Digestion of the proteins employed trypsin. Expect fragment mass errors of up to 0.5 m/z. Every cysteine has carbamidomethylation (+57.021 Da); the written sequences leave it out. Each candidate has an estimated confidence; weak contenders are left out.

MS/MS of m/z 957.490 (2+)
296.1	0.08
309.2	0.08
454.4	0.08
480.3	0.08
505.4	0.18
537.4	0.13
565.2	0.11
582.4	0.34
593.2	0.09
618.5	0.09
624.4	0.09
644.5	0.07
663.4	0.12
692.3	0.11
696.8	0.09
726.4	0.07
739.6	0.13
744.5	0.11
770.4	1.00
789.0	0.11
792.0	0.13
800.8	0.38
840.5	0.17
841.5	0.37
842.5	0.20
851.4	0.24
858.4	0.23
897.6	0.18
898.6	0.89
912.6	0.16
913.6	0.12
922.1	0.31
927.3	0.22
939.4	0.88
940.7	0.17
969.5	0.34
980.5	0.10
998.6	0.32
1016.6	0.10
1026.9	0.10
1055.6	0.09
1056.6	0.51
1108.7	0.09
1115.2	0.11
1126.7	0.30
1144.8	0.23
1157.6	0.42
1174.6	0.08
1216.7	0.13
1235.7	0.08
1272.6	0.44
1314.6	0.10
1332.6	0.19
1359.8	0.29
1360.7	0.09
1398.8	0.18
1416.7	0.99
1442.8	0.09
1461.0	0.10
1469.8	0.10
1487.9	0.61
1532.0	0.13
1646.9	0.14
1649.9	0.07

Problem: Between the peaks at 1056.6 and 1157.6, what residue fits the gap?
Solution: Gap of 101.0 observed, consistent with residue mass 101.0 for threonine (T).

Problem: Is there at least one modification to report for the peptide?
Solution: Yes, the following: a heavy SILAC label on K20.

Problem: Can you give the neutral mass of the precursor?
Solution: 1912.965 Da; that is (m/z − 1.00728) times 2.

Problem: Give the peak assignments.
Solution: 454.4: y4, 582.4: y5, 770.4: y7, 841.5: y8, 898.6: y9, 969.5: y10, 1056.6: y11, 1157.6: y12, 1272.6: y13, 1359.8: y14, 1416.7: y15, 1487.9: y16, 744.5: y16^2, 800.8: y17^2, 851.4: y18^2, 858.4: b9, 1016.6: b11, 1144.8: b13, 1332.6: b15, 1646.9: b18, 1398.8: y15-H2O, 1469.8: y16-H2O, 792.0: y17-H2O^2, 296.1: b3-H2O, 480.3: b5-H2O, 537.4: b6-H2O, 624.4: b7-H2O, 739.6: b8-H2O, 840.5: b9-H2O, 998.6: b11-H2O, 1055.6: b12-H2O, 1126.7: b13-H2O, 1314.6: b15-H2O, 1442.8: b16-H2O, 842.5: y8 M+1, 1360.7: y14 M+1

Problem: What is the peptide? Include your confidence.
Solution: VLTIAGSDTSAGAGMQADLK(+8.01), probability 0.99

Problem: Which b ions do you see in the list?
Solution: b9, b11, b13, b15 and b18.

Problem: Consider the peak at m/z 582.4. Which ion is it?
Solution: For m/z 582.4, the assignment is y5: the last 5 residues (QADLK), charge 1+.

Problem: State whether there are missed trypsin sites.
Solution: No missed sites.

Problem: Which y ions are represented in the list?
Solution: y4, y5, y7, y8, y9, y10, y11, y12, y13, y14, y15, y16, y17 and y18.